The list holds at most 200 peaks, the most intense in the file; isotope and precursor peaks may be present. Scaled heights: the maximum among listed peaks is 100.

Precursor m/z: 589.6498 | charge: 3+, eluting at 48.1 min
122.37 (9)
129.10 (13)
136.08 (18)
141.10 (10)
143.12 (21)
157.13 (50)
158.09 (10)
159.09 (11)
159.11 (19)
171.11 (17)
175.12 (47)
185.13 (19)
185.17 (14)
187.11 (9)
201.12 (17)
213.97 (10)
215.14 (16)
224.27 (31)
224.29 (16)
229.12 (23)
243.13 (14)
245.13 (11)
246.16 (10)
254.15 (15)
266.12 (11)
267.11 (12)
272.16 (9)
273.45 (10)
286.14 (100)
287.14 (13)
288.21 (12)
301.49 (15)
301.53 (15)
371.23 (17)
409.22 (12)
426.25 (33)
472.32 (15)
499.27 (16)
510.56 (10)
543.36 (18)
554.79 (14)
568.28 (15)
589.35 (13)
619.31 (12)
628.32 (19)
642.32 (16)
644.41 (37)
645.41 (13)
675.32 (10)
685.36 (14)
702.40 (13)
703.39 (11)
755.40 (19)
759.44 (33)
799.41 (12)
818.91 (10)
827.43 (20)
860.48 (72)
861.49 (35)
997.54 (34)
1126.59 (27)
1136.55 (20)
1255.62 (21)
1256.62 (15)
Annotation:
| m/z | ion |
|---|---|
| 143.12 | a2 |
| 157.13 | internal AL-CO |
| 158.09 | y1-NH3 |
| 171.11 | b2 |
| 175.12 | y1 |
| 185.13 | internal AL |
| 201.12 | internal DL-CO |
| 215.14 | internal IE-CO |
| 229.12 | internal DL |
| 243.13 | internal IE |
| 267.11 | internal EH |
| 286.14 | b3 |
| 287.14 | b3 M+1 |
| 288.21 | y2 |
| 472.32 | y4 |
| 499.27 | y9++ |
| 543.36 | y5 |
| 554.79 | y10-H2O++ |
| 619.31 | y11-H2O++ |
| 628.32 | y11++ |
| 644.41 | y6 |
| 645.41 | y6 M+1 |
| 759.44 | y7 |
| 818.91 | y15-NH3++ |
| 827.43 | y15++ |
| 860.48 | y8 |
| 861.49 | y8 M+1 |
| 997.54 | y9 |
| 1126.59 | y10 |
| 1255.62 | y11 |
| 1256.62 | y11 M+1 |
Interpretation: LGDLIEEHTDTAALLR
Assignment confidence: firm
Modifications: none
Molecular formula: C76H127N21O27
Calculated mass: 1765.9210 Da
Measured neutral mass: 1765.928 Da

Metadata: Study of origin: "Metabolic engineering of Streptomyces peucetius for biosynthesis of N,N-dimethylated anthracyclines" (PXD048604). Sampled organism(s): Streptomyces peucetius subsp. caesius. The protein sample was treated with trypsin for digestion. Precursors were fragmented using HCD; instrument: Q Exactive HF.